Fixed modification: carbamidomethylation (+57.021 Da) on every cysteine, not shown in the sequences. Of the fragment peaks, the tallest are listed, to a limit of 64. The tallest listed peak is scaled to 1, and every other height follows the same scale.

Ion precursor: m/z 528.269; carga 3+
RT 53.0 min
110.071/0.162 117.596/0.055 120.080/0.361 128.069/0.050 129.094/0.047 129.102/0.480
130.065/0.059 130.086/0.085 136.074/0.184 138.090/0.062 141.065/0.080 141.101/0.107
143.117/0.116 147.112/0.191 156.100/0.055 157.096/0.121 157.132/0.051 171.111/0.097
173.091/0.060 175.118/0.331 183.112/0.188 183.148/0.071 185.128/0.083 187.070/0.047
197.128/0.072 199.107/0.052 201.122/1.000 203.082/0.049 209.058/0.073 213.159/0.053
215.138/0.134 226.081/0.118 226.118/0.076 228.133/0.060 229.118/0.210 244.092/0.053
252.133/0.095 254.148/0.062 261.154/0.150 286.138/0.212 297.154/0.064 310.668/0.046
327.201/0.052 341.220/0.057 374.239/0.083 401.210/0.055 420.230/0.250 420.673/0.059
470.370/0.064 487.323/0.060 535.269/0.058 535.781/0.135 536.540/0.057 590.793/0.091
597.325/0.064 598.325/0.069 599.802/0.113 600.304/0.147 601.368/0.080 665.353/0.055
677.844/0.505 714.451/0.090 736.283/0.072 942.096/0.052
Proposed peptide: DLGVETEGPAPWRR
Estimated confidence: fairly high, 90%
Modified residues: none
Calculated mass: 1581.7900 Da
Matched intensity: 38%
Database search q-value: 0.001
From protein: Pyruvate dehydrogenase E1 component (pdhA, A0A0K2GIK6)
Location: 880-893
Order not fixed by the main ion series: D1-L2, E5-E7, G8-R13
Peak labels: y1 at 175.12, y7²⁺ at 420.23, y10²⁺ at 599.80, y12²⁺ at 677.84, b2 at 229.12, b3 at 286.14, y4-NH3 at 597.33, y10-H2O²⁺ at 590.79, a2 at 201.12, int. GPA at 226.12, y10²⁺ 13C at 600.30

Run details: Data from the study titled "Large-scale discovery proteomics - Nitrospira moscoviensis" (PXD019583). The sample comes from Nitrospira moscoviensis. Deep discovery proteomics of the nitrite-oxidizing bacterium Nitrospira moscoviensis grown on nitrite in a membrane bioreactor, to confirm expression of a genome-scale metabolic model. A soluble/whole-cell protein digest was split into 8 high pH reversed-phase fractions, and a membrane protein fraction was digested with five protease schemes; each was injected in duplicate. Experimental condition: run type: fraction series; strain: M-1; genome: NZ_CP011801.1; material: cells; medium: NOB mineral salts medium with nitrite; setting: membrane bioreactor, steady state; extract: soluble protein fraction, high pH reversed-phase fractionated; fraction: high pH fraction 4. Digestion enzyme: trypsin. Acquisition instrument: Q Exactive.